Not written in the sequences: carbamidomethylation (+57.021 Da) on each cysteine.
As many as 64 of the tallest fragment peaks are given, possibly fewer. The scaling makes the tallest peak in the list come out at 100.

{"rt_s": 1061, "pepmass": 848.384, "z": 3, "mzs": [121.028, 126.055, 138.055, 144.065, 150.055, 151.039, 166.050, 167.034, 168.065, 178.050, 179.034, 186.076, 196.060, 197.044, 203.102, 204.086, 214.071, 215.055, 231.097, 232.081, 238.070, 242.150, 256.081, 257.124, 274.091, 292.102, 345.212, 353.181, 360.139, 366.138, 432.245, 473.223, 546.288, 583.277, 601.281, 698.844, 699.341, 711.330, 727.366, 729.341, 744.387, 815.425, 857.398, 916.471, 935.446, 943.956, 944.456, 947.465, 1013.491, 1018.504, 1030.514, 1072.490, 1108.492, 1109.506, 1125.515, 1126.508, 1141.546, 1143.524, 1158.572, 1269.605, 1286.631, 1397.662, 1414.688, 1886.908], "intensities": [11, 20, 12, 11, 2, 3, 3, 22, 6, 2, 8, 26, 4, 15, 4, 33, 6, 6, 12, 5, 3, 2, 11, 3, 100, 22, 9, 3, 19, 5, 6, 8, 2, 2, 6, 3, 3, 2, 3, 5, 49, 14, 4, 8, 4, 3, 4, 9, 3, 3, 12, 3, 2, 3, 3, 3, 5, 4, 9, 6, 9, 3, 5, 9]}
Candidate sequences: {"TEELQQQNTAPTNSPTK, carrying O-linked sugar of composition HexNAc1Hex1NeuAc1 (+656.228 Da) at an undetermined site": "90%"}
Observed mass: 2542.130 Da
Ions assigned: 274.091 [NeuAc-H2O oxonium]; 744.387 [y7]; 204.086 [HexNAc oxonium]; 186.076 [HexNAc-H2O oxonium]; 292.102 [NeuAc oxonium]; 360.139 [b3]; 815.425 [y8]; 1030.514 [y10]; 138.055 [HexNAc fragment oxonium]; 231.097 [b2]; 144.065 [HexNAc fragment oxonium]; 1286.631 [y12]; 1158.572 [y11]; 1886.908 [Y0]; 345.212 [y3]; 473.223 [b4]; 916.471 [y9]; 601.281 [b5]; 168.065 [HexNAc-2H2O oxonium]; 432.245 [y4]; 1269.605 [y12-NH3]; 1141.546 [y11-NH3]; 729.341 [b6]; 366.138 [HexHexNAc oxonium]; 1414.688 [y13]; 857.398 [b7]; 944.456 [Y0^2 13C]; 203.102 [a2]; 1143.524 [b10]; 1126.508 [b10-NH3]; 1397.662 [y13-NH3]; 699.341 [y13-NH3^2]; 257.124 [int(QQ)]; 1072.490 [b9]; 727.366 [y7-NH3]; 1125.515 [b10-H2O]; 1013.491 [y10-NH3]; 698.844 [y13-H2O^2]; 943.956 [Y0^2]; 242.150 [int(LQ)]; 546.288 [y5]; 583.277 [b5-H2O]; 711.330 [b6-H2O]

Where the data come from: Protease for the digest: trypsin. The mass spectrometer was Q Exactive HF-X.